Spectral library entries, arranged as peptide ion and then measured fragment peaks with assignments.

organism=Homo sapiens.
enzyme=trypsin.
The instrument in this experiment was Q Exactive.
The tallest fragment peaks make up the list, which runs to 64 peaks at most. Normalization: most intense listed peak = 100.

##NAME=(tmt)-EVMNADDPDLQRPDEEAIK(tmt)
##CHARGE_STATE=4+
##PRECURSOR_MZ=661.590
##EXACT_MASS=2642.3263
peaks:
- m/z: 473.328 rel: 100
- m/z: 376.275 rel: 79 id: y1
- m/z: 458.280 rel: 77 id: b2
- m/z: 230.170 rel: 57 id: intact tag
- m/z: 359.212 rel: 53 id: b1
- m/z: 136.076 rel: 53
- m/z: 589.321 rel: 50 id: b3
- m/z: 703.365 rel: 44 id: b4
- m/z: 432.143 rel: 36
- m/z: 433.297 rel: 26
- m/z: 213.087 rel: 24 id: int. DP
- m/z: 489.359 rel: 24 id: y2
- m/z: 503.180 rel: 23
- m/z: 703.430 rel: 22
- m/z: 820.444 rel: 20 id: y12^2+
- m/z: 303.100 rel: 20
- m/z: 1004.455 rel: 19 id: b7
- m/z: 261.090 rel: 18
- m/z: 714.405 rel: 17 id: y10^2+
- m/z: 632.392 rel: 17
- m/z: 430.285 rel: 17 id: a2
- m/z: 560.396 rel: 16 id: y3
- m/z: 610.329 rel: 15 id: int. PDLQR
- m/z: 1030.558 rel: 15 id: y7
- m/z: 331.217 rel: 13 id: a1
- m/z: 273.071 rel: 13
- m/z: 771.919 rel: 12 id: y11^2+
- m/z: 673.443 rel: 12
- m/z: 561.357 rel: 11
- m/z: 889.427 rel: 11 id: b6
- m/z: 818.480 rel: 11 id: y5
- m/z: 185.092 rel: 11 id: int. DP-CO
- m/z: 158.045 rel: 10
- m/z: 822.407 rel: 10
- m/z: 279.097 rel: 10
- m/z: 675.368 rel: 9 id: a4
- m/z: 394.124 rel: 9
- m/z: 436.134 rel: 8
- m/z: 1482.761 rel: 7
- m/z: 572.397 rel: 7
- m/z: 188.159 rel: 7
- m/z: 175.119 rel: 7
- m/z: 201.123 rel: 7
- m/z: 158.092 rel: 7
- m/z: 803.498 rel: 7
- m/z: 251.102 rel: 6
- m/z: 533.151 rel: 6
- m/z: 332.127 rel: 6
- m/z: 725.354 rel: 6
- m/z: 602.248 rel: 6
- m/z: 408.138 rel: 6
- m/z: 593.834 rel: 6 id: y8^2+
- m/z: 551.162 rel: 6
- m/z: 689.438 rel: 5 id: y4
- m/z: 802.496 rel: 5
- m/z: 176.159 rel: 5
- m/z: 774.401 rel: 5 id: b5
- m/z: 1270.680 rel: 5
- m/z: 658.368 rel: 5 id: y9^2+ isotope
- m/z: 657.862 rel: 5 id: y9^2+
- m/z: 298.139 rel: 5
- m/z: 268.140 rel: 5
- m/z: 110.071 rel: 5
- m/z: 141.066 rel: 4
Match confidence: firm

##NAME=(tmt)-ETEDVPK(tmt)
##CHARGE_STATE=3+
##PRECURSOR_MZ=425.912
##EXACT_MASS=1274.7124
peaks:
- m/z: 376.275 rel: 100 id: y1
- m/z: 704.328 rel: 99 id: b4
- m/z: 473.328 rel: 86 id: y2
- m/z: 230.170 rel: 63 id: intact tag
- m/z: 589.302 rel: 24 id: b3
- m/z: 359.212 rel: 21 id: b1
- m/z: 632.344 rel: 17
- m/z: 237.167 rel: 17 id: y2^2+
- m/z: 460.260 rel: 16 id: b2
- m/z: 331.217 rel: 12 id: a1
- m/z: 561.307 rel: 11 id: a3
- m/z: 430.249 rel: 10
- m/z: 442.249 rel: 8 id: b2-H2O
- m/z: 188.159 rel: 7
- m/z: 345.196 rel: 6
- m/z: 301.207 rel: 6
- m/z: 136.075 rel: 6
- m/z: 176.159 rel: 5
- m/z: 432.265 rel: 5 id: a2
- m/z: 273.212 rel: 5
- m/z: 644.345 rel: 5
- m/z: 501.286 rel: 4
- m/z: 487.306 rel: 4
- m/z: 372.280 rel: 4
- m/z: 375.272 rel: 4
- m/z: 175.119 rel: 4
- m/z: 287.191 rel: 4
- m/z: 120.081 rel: 4
- m/z: 400.274 rel: 4
- m/z: 489.360 rel: 3
- m/z: 110.071 rel: 3
- m/z: 473.261 rel: 3
- m/z: 359.246 rel: 3 id: y1-NH3
- m/z: 529.317 rel: 3
- m/z: 416.234 rel: 3
- m/z: 703.328 rel: 3
- m/z: 386.260 rel: 3
- m/z: 402.254 rel: 3
- m/z: 788.361 rel: 3
- m/z: 248.180 rel: 3
- m/z: 229.166 rel: 3
- m/z: 472.324 rel: 3
- m/z: 331.253 rel: 3
- m/z: 545.275 rel: 3
- m/z: 606.329 rel: 3
- m/z: 686.317 rel: 3 id: b4-H2O
- m/z: 493.268 rel: 3
- m/z: 316.202 rel: 2
- m/z: 175.156 rel: 2
- m/z: 504.334 rel: 2
- m/z: 660.303 rel: 2
- m/z: 158.092 rel: 2
- m/z: 571.292 rel: 2 id: b3-H2O
- m/z: 447.313 rel: 2
- m/z: 227.066 rel: 2
- m/z: 201.123 rel: 2
- m/z: 492.266 rel: 2
- m/z: 501.322 rel: 2
- m/z: 343.253 rel: 2
- m/z: 483.274 rel: 2
- m/z: 477.286 rel: 2
- m/z: 236.092 rel: 1
- m/z: 315.202 rel: 1
- m/z: 412.239 rel: 1
Match confidence: firm

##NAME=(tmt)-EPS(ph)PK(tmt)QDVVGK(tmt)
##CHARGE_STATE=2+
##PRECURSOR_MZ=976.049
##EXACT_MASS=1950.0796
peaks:
- m/z: 230.170 rel: 100 id: intact tag
- m/z: 359.213 rel: 47 id: b1
- m/z: 713.426 rel: 36
- m/z: 927.058 rel: 31 id: parent-H3PO4^2+
- m/z: 331.218 rel: 28 id: a1
- m/z: 525.287 rel: 25 id: b3-H3PO4
- m/z: 433.298 rel: 24 id: y2
- m/z: 631.434 rel: 21 id: y4
- m/z: 664.919 rel: 21 id: y8^2+
- m/z: 1695.981 rel: 14
- m/z: 532.366 rel: 13 id: y3
- m/z: 248.180 rel: 13
- m/z: 747.956 rel: 12 id: y10-H3PO4^2+
- m/z: 188.160 rel: 11
- m/z: 1328.834 rel: 11 id: y8
- m/z: 936.063 rel: 11
- m/z: 176.160 rel: 11
- m/z: 756.960 rel: 11
- m/z: 698.401 rel: 11 id: int. PK(tmt)QD
- m/z: 795.421 rel: 10
- m/z: 1425.845 rel: 10
- m/z: 376.276 rel: 9 id: y1
- m/z: 1268.722 rel: 8
- m/z: 1494.901 rel: 7 id: y10-H3PO4
- m/z: 110.071 rel: 7
- m/z: 746.462 rel: 7 id: y5
- m/z: 175.156 rel: 7
- m/z: 1222.686 rel: 7 id: b7-H3PO4
- m/z: 896.544 rel: 6 id: int. PK(tmt)QDVV
- m/z: 874.520 rel: 5 id: y6
- m/z: 159.133 rel: 5
- m/z: 864.474 rel: 5
- m/z: 1267.720 rel: 5
- m/z: 1240.691 rel: 5
- m/z: 611.847 rel: 5 id: b7-H3PO4^2+
- m/z: 543.296 rel: 4
- m/z: 894.488 rel: 4
- m/z: 1713.981 rel: 4
- m/z: 158.136 rel: 4
- m/z: 456.267 rel: 4 id: b2
- m/z: 1337.772 rel: 4
- m/z: 524.341 rel: 4
- m/z: 158.130 rel: 4
- m/z: 1512.906 rel: 4
- m/z: 449.238 rel: 4
- m/z: 1171.697 rel: 4
- m/z: 1694.993 rel: 4
- m/z: 769.487 rel: 3
- m/z: 167.081 rel: 3
- m/z: 157.133 rel: 3
- m/z: 1170.702 rel: 3
- m/z: 1125.667 rel: 3
- m/z: 1163.625 rel: 3
- m/z: 1420.828 rel: 3 id: b9-H3PO4
- m/z: 797.469 rel: 3 id: int. PK(tmt)QDV
- m/z: 1262.823 rel: 3
- m/z: 1551.897 rel: 3
- m/z: 362.931 rel: 2
- m/z: 388.024 rel: 2
- m/z: 250.272 rel: 2
- m/z: 407.076 rel: 2
- m/z: 645.351 rel: 2
- m/z: 229.166 rel: 2
- m/z: 136.404 rel: 2
Match confidence: firm

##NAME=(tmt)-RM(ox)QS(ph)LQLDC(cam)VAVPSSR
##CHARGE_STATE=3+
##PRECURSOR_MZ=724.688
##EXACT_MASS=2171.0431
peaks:
- m/z: 446.235 rel: 100 id: y4
- m/z: 616.340 rel: 80 id: y6
- m/z: 875.438 rel: 51 id: y8
- m/z: 429.208 rel: 51 id: y4-NH3
- m/z: 230.170 rel: 48 id: intact tag
- m/z: 175.119 rel: 42 id: y1
- m/z: 333.697 rel: 41
- m/z: 568.324 rel: 40
- m/z: 454.268 rel: 35
- m/z: 715.408 rel: 28 id: y7
- m/z: 990.464 rel: 27 id: y9
- m/z: 545.303 rel: 26 id: y5
- m/z: 675.883 rel: 25
- m/z: 376.242 rel: 25
- m/z: 365.696 rel: 23 id: b4-H3PO4^2+
- m/z: 441.265 rel: 22
- m/z: 440.271 rel: 21
- m/z: 179.641 rel: 21
- m/z: 248.180 rel: 21
- m/z: 758.414 rel: 18
- m/z: 390.239 rel: 17
- m/z: 193.639 rel: 17 id: b1^2+
- m/z: 1103.548 rel: 16 id: y10
- m/z: 158.092 rel: 15 id: y1-NH3
- m/z: 133.043 rel: 15 id: immonium C(cam)
- m/z: 648.339 rel: 15
- m/z: 331.143 rel: 14 id: int. C(cam)VA
- m/z: 577.330 rel: 14
- m/z: 285.189 rel: 13
- m/z: 634.341 rel: 13
- m/z: 463.273 rel: 13
- m/z: 344.249 rel: 12
- m/z: 185.092 rel: 12 id: int. PS
- m/z: 112.087 rel: 12 id: immonium R-NH3
- m/z: 367.729 rel: 12
- m/z: 684.887 rel: 11
- m/z: 273.212 rel: 11
- m/z: 221.160 rel: 11
- m/z: 600.322 rel: 11 id: b8-H3PO4^2+
- m/z: 386.203 rel: 11
- m/z: 260.106 rel: 11 id: int. C(cam)V
- m/z: 301.207 rel: 11
- m/z: 276.064 rel: 11 id: int. DC(cam)
- m/z: 110.071 rel: 11
- m/z: 232.111 rel: 10 id: int. C(cam)V-CO
- m/z: 115.086 rel: 10
- m/z: 446.170 rel: 10 id: int. DC(cam)VA
- m/z: 907.530 rel: 10
- m/z: 245.124 rel: 10 id: y2-NH3
- m/z: 398.752 rel: 10
- m/z: 422.238 rel: 10 id: b5-H3PO4^2+
- m/z: 486.267 rel: 9 id: b6-H3PO4^2+
- m/z: 386.271 rel: 9 id: b1
- m/z: 671.028 rel: 9
- m/z: 762.444 rel: 9
- m/z: 428.225 rel: 9 id: y4-H2O
- m/z: 779.471 rel: 9
- m/z: 1135.638 rel: 9
- m/z: 649.363 rel: 9
- m/z: 408.241 rel: 9
- m/z: 188.159 rel: 9
- m/z: 603.335 rel: 9
- m/z: 376.275 rel: 8
- m/z: 375.133 rel: 8 id: int. DC(cam)V
Match confidence: firm

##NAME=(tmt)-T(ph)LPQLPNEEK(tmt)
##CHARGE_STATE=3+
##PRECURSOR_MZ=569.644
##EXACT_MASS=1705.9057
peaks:
- m/z: 426.290 rel: 100 id: b2-H3PO4
- m/z: 230.170 rel: 85 id: intact tag
- m/z: 248.180 rel: 82
- m/z: 376.275 rel: 63 id: y1
- m/z: 313.207 rel: 45
- m/z: 748.402 rel: 33 id: y4
- m/z: 505.317 rel: 32 id: y2
- m/z: 845.454 rel: 32 id: y5
- m/z: 749.376 rel: 32 id: b4
- m/z: 524.267 rel: 30 id: b2
- m/z: 411.183 rel: 30 id: b1
- m/z: 634.360 rel: 28 id: y3
- m/z: 173.149 rel: 27
- m/z: 651.402 rel: 26 id: b4-H3PO4
- m/z: 212.102 rel: 22 id: int. PN
- m/z: 115.086 rel: 17
- m/z: 557.385 rel: 14
- m/z: 175.156 rel: 14
- m/z: 167.081 rel: 14
- m/z: 669.413 rel: 14
- m/z: 539.374 rel: 13
- m/z: 487.307 rel: 12 id: y2-H2O
- m/z: 731.376 rel: 12
- m/z: 226.118 rel: 12 id: int. PQ
- m/z: 623.406 rel: 12
- m/z: 444.301 rel: 10
- m/z: 343.254 rel: 9
- m/z: 616.349 rel: 9 id: y3-H2O
- m/z: 331.217 rel: 8
- m/z: 110.071 rel: 8
- m/z: 432.247 rel: 8
- m/z: 638.349 rel: 8
- m/z: 736.490 rel: 7
- m/z: 195.076 rel: 7
- m/z: 721.384 rel: 7 id: a4
- m/z: 184.107 rel: 7 id: int. PN-CO
- m/z: 764.487 rel: 6 id: b5-H3PO4
- m/z: 754.501 rel: 6
- m/z: 828.430 rel: 6 id: y5-NH3
- m/z: 398.296 rel: 6
- m/z: 120.080 rel: 6
- m/z: 359.213 rel: 6
- m/z: 523.344 rel: 6 id: b3-H3PO4
- m/z: 473.329 rel: 6
- m/z: 641.419 rel: 6
- m/z: 272.172 rel: 6
- m/z: 761.395 rel: 5
- m/z: 175.118 rel: 5
- m/z: 186.152 rel: 5
- m/z: 341.145 rel: 5 id: int. PNE
- m/z: 858.445 rel: 5
- m/z: 183.149 rel: 5
- m/z: 472.297 rel: 5
- m/z: 489.360 rel: 5
- m/z: 456.338 rel: 5
- m/z: 324.119 rel: 5
- m/z: 834.467 rel: 4
- m/z: 425.289 rel: 4
- m/z: 199.107 rel: 4
- m/z: 227.102 rel: 4
- m/z: 621.321 rel: 4 id: b3
- m/z: 664.342 rel: 4
- m/z: 782.497 rel: 3
- m/z: 425.166 rel: 3
Match confidence: firm

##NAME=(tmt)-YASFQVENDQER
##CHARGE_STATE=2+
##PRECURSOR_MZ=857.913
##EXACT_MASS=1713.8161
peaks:
- m/z: 230.170 rel: 100 id: intact tag
- m/z: 316.113 rel: 80
- m/z: 387.150 rel: 51
- m/z: 432.219 rel: 37 id: y3
- m/z: 376.275 rel: 31
- m/z: 175.119 rel: 29 id: y1
- m/z: 578.370 rel: 29
- m/z: 826.428 rel: 24 id: b5
- m/z: 227.066 rel: 23
- m/z: 477.323 rel: 22
- m/z: 393.233 rel: 21 id: b1
- m/z: 288.118 rel: 20
- m/z: 187.071 rel: 18
- m/z: 551.300 rel: 16 id: b3
- m/z: 365.238 rel: 16 id: a1
- m/z: 188.159 rel: 15
- m/z: 691.453 rel: 14
- m/z: 120.080 rel: 14 id: immonium F
- m/z: 258.108 rel: 14
- m/z: 159.076 rel: 13
- m/z: 110.071 rel: 12
- m/z: 464.270 rel: 12 id: b2
- m/z: 158.092 rel: 11 id: y1-NH3
- m/z: 217.081 rel: 11
- m/z: 661.291 rel: 10 id: y5
- m/z: 908.532 rel: 10
- m/z: 1557.694 rel: 10
- m/z: 176.159 rel: 10
- m/z: 1322.598 rel: 10 id: y11
- m/z: 245.076 rel: 9
- m/z: 136.075 rel: 9 id: immonium Y
- m/z: 698.368 rel: 9 id: b4
- m/z: 907.525 rel: 8
- m/z: 1211.631 rel: 8
- m/z: 298.103 rel: 8
- m/z: 112.086 rel: 7 id: immonium R-NH3
- m/z: 369.140 rel: 7
- m/z: 345.197 rel: 7
- m/z: 715.397 rel: 6
- m/z: 798.433 rel: 6 id: a5
- m/z: 414.208 rel: 6 id: y3-H2O
- m/z: 286.103 rel: 6
- m/z: 670.376 rel: 6 id: a4
- m/z: 1556.691 rel: 6
- m/z: 995.565 rel: 6
- m/z: 436.275 rel: 6 id: a2
- m/z: 143.117 rel: 6
- m/z: 276.118 rel: 6
- m/z: 994.565 rel: 6
- m/z: 112.039 rel: 5
- m/z: 790.332 rel: 5 id: y6
- m/z: 244.092 rel: 5
- m/z: 822.506 rel: 5
- m/z: 397.182 rel: 5
- m/z: 199.071 rel: 5
- m/z: 341.145 rel: 5
- m/z: 235.107 rel: 5
- m/z: 523.308 rel: 5 id: a3
- m/z: 171.076 rel: 5
- m/z: 1164.530 rel: 5 id: y9
- m/z: 213.086 rel: 5
- m/z: 1097.617 rel: 5
- m/z: 820.496 rel: 4
- m/z: 752.381 rel: 4
Match confidence: firm